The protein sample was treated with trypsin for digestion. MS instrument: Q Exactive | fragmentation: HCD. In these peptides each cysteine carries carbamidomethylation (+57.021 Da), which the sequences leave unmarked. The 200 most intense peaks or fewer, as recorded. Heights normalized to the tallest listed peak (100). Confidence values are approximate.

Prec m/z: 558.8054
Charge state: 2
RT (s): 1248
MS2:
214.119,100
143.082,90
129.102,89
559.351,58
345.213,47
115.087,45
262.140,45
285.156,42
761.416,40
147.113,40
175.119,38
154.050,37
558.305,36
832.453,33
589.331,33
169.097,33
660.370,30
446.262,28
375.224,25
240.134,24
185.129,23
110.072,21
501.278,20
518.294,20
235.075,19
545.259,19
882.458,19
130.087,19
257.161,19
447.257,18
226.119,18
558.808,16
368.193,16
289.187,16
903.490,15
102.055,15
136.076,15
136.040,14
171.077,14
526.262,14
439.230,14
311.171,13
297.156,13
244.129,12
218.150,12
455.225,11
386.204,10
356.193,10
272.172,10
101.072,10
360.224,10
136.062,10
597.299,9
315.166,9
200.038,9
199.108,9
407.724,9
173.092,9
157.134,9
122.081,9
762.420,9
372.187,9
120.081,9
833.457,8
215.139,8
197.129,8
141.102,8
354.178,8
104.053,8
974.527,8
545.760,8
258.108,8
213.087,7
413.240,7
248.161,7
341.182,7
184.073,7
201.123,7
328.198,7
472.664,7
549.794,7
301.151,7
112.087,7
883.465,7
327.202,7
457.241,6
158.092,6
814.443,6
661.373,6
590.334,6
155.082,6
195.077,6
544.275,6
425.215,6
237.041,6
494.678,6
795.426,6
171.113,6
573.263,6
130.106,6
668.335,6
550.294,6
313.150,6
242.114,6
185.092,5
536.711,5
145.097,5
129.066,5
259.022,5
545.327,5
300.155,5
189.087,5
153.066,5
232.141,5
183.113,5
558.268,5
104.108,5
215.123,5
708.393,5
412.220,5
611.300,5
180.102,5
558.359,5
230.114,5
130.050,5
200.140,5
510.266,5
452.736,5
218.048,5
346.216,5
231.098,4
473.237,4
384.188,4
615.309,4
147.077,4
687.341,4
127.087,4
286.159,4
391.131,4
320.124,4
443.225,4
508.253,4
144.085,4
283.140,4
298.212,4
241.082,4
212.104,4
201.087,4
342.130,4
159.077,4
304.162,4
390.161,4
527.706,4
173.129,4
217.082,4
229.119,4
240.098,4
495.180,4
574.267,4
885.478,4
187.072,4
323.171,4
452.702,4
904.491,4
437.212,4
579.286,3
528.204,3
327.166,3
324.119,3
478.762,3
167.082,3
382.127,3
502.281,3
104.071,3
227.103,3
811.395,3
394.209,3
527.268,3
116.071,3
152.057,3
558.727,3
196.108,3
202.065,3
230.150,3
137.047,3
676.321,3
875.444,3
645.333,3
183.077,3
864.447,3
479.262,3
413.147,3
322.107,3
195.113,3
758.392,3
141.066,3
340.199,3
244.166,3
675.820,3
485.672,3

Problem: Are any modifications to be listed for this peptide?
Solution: No.

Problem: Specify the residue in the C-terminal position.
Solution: It is lysine (K).

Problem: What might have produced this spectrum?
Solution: AAAAATAAASAAAK
Confidence: confident, 99%

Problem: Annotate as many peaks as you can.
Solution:
ion	m/z
y1	147.113
y2	218.150
y3	289.187
y4	360.224
y5	447.257
y6	518.294
y7	589.331
y8	660.370
y9	761.416
y10	832.453
y11	903.490
y12	974.527
b2	143.082
b3	214.119
b4	285.156
b5	356.193
b6	457.241
y1-H2O	129.102
y1-NH3	130.087
y2-H2O	200.140
y2-NH3	201.123
y10-H2O	814.443
y10-H2O^2	407.724
y11-H2O	885.478
y12-H2O^2	478.762
b3-H2O	196.108
b6-H2O	439.230
b7-H2O	510.266
a2	115.087
a4	257.161
a5	328.198
p-H2O^2	549.794
p^2	558.808
int AAS-H2O	212.104
int AAT-H2O	226.119
int AAS	230.114
int AAT	244.129
int AAAS	301.151
int AAAT	315.166
y1-H2O isotope	130.106
b2 isotope	144.085
b3 isotope	215.123
b4 isotope	286.159
y12-H2O^2 isotope	479.262
p-H2O^2 isotope	550.294
y7 isotope	590.334
y8 isotope	661.373
y9 isotope	762.420
y10 isotope	833.457
y11 isotope	904.491